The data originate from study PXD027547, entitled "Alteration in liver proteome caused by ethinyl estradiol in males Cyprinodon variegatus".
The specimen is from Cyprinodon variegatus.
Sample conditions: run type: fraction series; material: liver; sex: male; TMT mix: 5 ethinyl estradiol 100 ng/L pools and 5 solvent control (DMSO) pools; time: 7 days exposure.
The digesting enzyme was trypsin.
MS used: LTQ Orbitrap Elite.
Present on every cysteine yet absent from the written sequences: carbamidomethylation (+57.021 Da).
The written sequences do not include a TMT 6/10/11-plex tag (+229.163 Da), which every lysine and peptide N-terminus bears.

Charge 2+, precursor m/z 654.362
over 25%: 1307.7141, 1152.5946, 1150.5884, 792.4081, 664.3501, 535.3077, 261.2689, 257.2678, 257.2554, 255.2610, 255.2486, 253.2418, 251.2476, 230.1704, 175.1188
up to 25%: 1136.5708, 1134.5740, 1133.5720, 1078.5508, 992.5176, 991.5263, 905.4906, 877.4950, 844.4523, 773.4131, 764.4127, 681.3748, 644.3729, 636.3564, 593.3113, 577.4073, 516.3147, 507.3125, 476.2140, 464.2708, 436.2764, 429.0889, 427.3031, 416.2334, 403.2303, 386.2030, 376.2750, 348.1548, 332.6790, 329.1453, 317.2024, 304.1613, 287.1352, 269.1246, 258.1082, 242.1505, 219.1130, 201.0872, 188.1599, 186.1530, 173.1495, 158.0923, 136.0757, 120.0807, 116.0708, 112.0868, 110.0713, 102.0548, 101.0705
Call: SFAEQLVER
Conf.: 99%
Chemical formula: C55[13C]4H95N14[15N]O18
Share of listed intensity explained: 42%
Protein match: Cytochrome P450 family 8 subfamily B member 1, tandem duplicate 2 (A0A3Q2ECB1)
Taxon: Cyprinodon variegatus
Measured neutral mass: 1306.709 Da
Order not fixed by the main ion series: none
Peak annotations:
ion	m/z
y1	175.1188
y2	304.1613
y3	403.2303
y4	516.3147
y5	644.3729
y6	773.4131
y7	844.4523
y8	991.5263
b1	317.2024
b2	464.2708
b3	535.3077
b4	664.3501
b5	792.4081
b6	905.4906
y1-NH3	158.0923
y2-NH3	287.1352
y3-NH3	386.2030
a2	436.2764
a3	507.3125
a4	636.3564
a5	764.4127
a6	877.4950
p	1307.7141
int(AEQ)	329.1453
int(FAE)	348.1548
int(FAEQ)	476.2140
Imm-Q	101.0705
Imm-E	102.0548
Imm-R-NH3	112.0868
Imm-F	120.0807
cleaved tag	230.1704